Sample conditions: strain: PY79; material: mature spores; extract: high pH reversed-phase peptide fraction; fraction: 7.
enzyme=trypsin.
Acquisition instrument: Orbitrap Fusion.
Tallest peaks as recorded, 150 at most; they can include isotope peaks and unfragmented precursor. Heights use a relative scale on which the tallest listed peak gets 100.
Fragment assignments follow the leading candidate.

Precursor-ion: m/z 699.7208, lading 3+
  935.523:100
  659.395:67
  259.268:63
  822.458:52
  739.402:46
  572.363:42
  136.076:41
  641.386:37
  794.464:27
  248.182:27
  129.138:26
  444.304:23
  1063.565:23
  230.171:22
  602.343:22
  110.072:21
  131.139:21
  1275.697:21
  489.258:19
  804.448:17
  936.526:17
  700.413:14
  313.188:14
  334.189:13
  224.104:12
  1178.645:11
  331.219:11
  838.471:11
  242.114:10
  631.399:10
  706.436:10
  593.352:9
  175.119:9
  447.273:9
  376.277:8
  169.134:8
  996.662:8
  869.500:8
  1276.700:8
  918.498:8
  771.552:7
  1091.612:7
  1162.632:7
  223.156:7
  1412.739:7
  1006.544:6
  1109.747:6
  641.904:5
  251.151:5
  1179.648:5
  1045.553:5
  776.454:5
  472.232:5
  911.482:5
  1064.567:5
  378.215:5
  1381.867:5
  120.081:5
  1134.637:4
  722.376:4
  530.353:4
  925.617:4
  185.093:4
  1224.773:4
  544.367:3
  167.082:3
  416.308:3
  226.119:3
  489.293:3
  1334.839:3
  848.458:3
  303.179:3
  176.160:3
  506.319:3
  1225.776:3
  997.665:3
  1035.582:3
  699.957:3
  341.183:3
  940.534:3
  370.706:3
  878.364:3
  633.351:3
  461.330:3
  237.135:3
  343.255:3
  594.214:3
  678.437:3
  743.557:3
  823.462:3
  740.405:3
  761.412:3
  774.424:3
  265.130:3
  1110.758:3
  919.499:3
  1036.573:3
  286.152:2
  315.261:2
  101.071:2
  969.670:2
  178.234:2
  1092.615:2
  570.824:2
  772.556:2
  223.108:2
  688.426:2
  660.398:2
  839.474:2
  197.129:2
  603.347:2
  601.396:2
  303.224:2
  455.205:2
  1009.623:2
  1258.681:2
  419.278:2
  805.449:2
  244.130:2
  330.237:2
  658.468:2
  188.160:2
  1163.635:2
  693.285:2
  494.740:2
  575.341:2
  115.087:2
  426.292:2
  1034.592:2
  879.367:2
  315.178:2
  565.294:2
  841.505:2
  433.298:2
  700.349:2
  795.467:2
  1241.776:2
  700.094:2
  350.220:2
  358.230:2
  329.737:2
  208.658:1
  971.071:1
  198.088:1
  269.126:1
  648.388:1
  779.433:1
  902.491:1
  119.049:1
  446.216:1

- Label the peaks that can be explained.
  175.119: y1 +R
303.179: y2 +Q
489.258: y3 +W
602.343: y4 +I
739.402: y5 +H
838.471: y6 +V
935.523: y7 +P
1034.592: y8 +V
1091.612: y9 +G
1178.645: y10 +S
1275.697: y11 +P
331.219: b1 +[TMT6plex]-T
444.304: b2 +I
572.363: b3 +Q
659.395: b4 +S
822.458: b5 +Y
1006.544: b7 +PS
1063.565: b8 +G
1162.632: b9 +V
286.152: y2-NH3
472.232: y3-NH3
722.376: y5-NH3
918.498: y7-NH3
1258.681: y11-NH3
426.292: b2-H2O
641.386: b4-H2O
804.448: b5-H2O
902.491: b6-NH3
1045.553: b8-H2O
303.224: a1
416.308: a2
544.367: a3
631.399: a4
794.464: a5
1134.637: a9
167.082: internal PS-H2O
169.134: internal VP-CO
185.093: internal PS
197.129: internal VP
223.156: internal HI-CO
224.104: internal PSG-H2O
226.119: internal SGV-H2O
237.135: internal VH
242.114: internal PSG
244.130: internal SGV
251.151: internal HI
334.189: internal PVH
341.183: internal PSGV
350.220: internal VHI
447.273: internal PVHI
565.294: internal HIWQ
633.351: internal PVHIW
761.412: internal PVHIWQ
101.071: Q immonium
110.072: H immonium
136.076: Y immonium
230.171: whole tag
129.138: reporter ion
131.139: reporter ion
603.347: y4 isotope
660.398: b4 isotope
740.405: y5 isotope
795.467: a5 isotope
805.449: b5-H2O isotope
823.462: b5 isotope
839.474: y6 isotope
919.499: y7-NH3 isotope
936.526: y7 isotope
1064.567: b8 isotope
1092.615: y9 isotope
1163.635: b9 isotope
1179.648: y10 isotope
1276.700: y11 isotope

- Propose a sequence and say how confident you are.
  [TMT6plex]-TIQSYPSGVPVHIWQR
Match confidence: high, 99%

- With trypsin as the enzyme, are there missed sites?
  None present.

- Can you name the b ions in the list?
  b1, b2, b3, b4, b5, b7, b8 and b9.